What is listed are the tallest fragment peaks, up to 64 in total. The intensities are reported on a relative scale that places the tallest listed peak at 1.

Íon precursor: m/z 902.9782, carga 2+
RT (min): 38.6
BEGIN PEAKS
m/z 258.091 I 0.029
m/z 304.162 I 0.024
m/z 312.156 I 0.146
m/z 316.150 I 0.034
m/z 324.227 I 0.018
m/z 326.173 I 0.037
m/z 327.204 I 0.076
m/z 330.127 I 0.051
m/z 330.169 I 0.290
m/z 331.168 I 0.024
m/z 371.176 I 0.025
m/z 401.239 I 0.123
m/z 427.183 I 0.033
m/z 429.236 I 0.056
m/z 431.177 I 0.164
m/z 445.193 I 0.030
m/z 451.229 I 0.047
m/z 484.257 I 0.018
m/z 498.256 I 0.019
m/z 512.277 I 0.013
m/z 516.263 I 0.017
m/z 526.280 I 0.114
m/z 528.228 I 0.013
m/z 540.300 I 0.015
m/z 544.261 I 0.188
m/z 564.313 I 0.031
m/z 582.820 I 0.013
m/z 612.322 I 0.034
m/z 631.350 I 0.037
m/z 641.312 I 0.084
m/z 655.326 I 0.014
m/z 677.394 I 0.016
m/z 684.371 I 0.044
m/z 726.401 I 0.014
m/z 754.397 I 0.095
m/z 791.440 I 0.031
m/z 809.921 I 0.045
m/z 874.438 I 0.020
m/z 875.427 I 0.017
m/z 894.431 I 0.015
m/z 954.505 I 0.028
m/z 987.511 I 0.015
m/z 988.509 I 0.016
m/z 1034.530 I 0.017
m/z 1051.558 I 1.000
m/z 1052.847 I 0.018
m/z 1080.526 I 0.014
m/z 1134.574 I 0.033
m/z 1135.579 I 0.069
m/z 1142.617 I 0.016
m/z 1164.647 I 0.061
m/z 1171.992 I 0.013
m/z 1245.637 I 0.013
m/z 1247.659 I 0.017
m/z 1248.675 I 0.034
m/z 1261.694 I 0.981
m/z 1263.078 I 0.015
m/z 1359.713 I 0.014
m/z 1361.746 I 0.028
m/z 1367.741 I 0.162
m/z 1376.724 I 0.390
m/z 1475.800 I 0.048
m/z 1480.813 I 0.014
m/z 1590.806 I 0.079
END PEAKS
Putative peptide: ITDVDPIPYNLLFER, firm, 99%
Monoisotopic mass: 1803.9407 Da; Error: +0.6 ppm; Intensity explained: 82%; Backbone bonds with an ion: 12 of 14; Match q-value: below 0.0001; Organism: Myxococcus xanthus; Precursor neutral mass: 1803.942 Da; Stretches of unproven order: I1-T2, E14-R15
Fragment annotation: 304.162 is y2, 312.156 is b3-H2O, 316.150 is internal TDV, 326.173 is internal DPI, 330.127 is internal DVD, 330.169 is b3, 401.239 is a4, 427.183 is internal DVDP, 429.236 is b4, 431.177 is internal TDVD, 451.229 is y3, 516.263 is a5, 526.280 is y8++, 544.261 is b5, 564.313 is y4, 582.820 is y9++, 631.350 is y10++, 641.312 is b6, 677.394 is y5, 726.401 is a7, 754.397 is b7, 791.440 is y6, 954.505 is y7, 1034.530 is y8-NH3, 1051.558 is y8, 1164.647 is y9, 1261.694 is y10, 1359.713 is y11-NH3, 1376.724 is y11, 1475.800 is y12, 1590.806 is y13

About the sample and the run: Organism: Myxococcus xanthus DK 1622. Recorded for this sample: strain: DK1622 background; material: cells. The peptides come from proteins digested with trypsin. Instrument used: Orbitrap Exploris 480. Fragmentation used: HCD.